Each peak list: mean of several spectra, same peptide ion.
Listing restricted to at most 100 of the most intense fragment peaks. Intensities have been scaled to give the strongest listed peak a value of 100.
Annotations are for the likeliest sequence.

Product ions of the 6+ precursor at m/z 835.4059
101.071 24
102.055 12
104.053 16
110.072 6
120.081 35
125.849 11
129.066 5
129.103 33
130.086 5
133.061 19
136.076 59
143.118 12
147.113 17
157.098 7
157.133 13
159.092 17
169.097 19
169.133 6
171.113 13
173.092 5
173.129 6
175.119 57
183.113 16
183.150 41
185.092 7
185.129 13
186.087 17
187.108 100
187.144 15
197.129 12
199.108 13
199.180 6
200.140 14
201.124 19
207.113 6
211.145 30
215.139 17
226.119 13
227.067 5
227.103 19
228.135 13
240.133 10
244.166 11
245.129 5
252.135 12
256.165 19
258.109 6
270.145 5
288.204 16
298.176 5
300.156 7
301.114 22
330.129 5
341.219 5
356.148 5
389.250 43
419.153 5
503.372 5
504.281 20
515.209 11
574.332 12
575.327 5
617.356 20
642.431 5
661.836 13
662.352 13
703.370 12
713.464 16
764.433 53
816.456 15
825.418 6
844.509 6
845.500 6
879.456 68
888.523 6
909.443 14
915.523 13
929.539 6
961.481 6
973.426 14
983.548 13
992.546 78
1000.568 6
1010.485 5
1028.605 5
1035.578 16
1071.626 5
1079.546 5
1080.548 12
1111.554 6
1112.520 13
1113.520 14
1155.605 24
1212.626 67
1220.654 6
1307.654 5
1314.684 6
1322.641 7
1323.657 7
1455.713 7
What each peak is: imm(Q) = 101.071, imm(E) = 102.055, imm(F) = 120.081, imm(Y) = 136.076, y1 = 175.119, y2 = 288.204, int. EAV = 300.156, int. DQG = 301.114, int. DVD = 330.129, y3 = 389.250, y4 = 504.281, y5 = 617.356, b12 2+ = 661.836, y6 = 764.433, y7 = 879.456, y8 = 992.546, b10 = 1111.554, b29 3+ = 1113.520, y9 = 1155.605, y10 = 1212.626, b12 = 1322.641, y11-NH3 = 1323.657, y12 = 1455.713
Leading candidate: NDLIEAVRAENPDIQQFEC(+57.02)SVFN(+0.98)GVYVTKDVDQGYLDFLDTLR
Probability: 0.70
Alternatives: N(+0.98)DLIEAVRAENPDIQQFEC(+57.02)SVFNGVYVTKDVDQGYLDFLDTLR (prob. 0.15)
Same sequence; the site is what is uncertain.

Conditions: Species: Escherichia coli. MS2 fragmentation method: HCD.